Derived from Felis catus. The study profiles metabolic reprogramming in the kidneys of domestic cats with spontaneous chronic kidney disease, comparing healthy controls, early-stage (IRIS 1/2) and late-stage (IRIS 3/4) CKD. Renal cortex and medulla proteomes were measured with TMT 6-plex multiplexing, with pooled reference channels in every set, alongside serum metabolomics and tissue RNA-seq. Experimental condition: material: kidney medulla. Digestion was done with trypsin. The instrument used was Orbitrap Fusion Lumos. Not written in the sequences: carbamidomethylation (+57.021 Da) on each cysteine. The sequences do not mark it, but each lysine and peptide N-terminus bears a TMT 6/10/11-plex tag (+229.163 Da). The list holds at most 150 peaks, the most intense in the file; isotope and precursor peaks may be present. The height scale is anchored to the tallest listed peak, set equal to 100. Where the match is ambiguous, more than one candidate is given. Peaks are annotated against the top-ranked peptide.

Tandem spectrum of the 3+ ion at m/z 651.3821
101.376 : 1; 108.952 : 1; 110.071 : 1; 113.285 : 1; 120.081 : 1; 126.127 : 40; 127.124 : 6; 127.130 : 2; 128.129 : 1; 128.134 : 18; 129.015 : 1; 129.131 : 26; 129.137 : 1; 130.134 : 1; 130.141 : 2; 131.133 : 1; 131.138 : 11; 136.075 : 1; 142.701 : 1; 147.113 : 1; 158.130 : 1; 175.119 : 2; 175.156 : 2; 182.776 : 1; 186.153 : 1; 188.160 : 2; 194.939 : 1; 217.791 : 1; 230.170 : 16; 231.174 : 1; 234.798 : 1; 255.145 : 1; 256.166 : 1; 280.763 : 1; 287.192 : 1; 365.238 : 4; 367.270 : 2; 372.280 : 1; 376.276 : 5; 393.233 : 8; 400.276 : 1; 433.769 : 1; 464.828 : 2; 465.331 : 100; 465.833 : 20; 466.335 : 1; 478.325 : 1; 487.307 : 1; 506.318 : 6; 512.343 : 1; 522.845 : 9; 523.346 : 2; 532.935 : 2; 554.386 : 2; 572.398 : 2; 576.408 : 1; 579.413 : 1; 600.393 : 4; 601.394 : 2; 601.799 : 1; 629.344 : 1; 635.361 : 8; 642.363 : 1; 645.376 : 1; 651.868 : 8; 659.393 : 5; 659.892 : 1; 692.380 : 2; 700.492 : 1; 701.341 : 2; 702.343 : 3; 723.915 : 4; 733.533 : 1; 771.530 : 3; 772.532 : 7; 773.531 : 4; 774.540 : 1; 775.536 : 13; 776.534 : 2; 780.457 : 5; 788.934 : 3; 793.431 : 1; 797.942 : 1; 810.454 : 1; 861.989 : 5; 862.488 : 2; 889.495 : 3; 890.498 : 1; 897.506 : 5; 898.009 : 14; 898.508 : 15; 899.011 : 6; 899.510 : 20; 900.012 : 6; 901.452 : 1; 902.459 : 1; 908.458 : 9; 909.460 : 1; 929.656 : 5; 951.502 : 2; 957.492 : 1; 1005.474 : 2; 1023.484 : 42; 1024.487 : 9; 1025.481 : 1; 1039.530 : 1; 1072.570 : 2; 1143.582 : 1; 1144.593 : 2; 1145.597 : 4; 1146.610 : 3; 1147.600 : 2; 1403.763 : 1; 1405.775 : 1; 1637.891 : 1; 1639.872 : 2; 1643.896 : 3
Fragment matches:
376.276 → y1 +K
733.533 → y2 +K
367.270 → y2 2+
929.656 → y4 +PV
465.331 → y4 2+
522.845 → y5 2+ +D
659.393 → y8 2+ +GTD
723.915 → y9 2+ +E
780.457 → y10 2+ +L
393.233 → b1 +Y
506.318 → b2 +L
635.361 → b3 +E
692.380 → b4 +G
793.431 → b5 +T
908.458 → b6 +D
1023.484 → b7 +D
788.934 → b10 2+ +PVK
1005.474 → b7-H2O
365.238 → a1
478.325 → a2
645.376 → precursor-H2O 3+
554.386 → int(PVK)
136.075 → Y immonium
230.170 → cleaved tag
126.127 → reporter
127.124 → reporter
127.130 → reporter
128.129 → reporter
128.134 → reporter
129.131 → reporter
129.137 → reporter
130.134 → reporter
130.141 → reporter
131.133 → reporter
131.138 → reporter
231.174 → cleaved tag M+1
465.833 → y4 2+ M+1
466.335 → y4 2+ M+2
523.346 → y5 2+ M+1
659.892 → y8 2+ M+1
909.460 → b6 M+1
1024.487 → b7 M+1
1025.481 → b7 M+2
Proposed sequence: YLEGTDDPVKK - almost certain, 99%
Mods: only the fixed ones; Chemical formula: C80[13C]12H149N16[15N]3O26; Intensity explained: 67%; Neutral mass: 1951.124 Da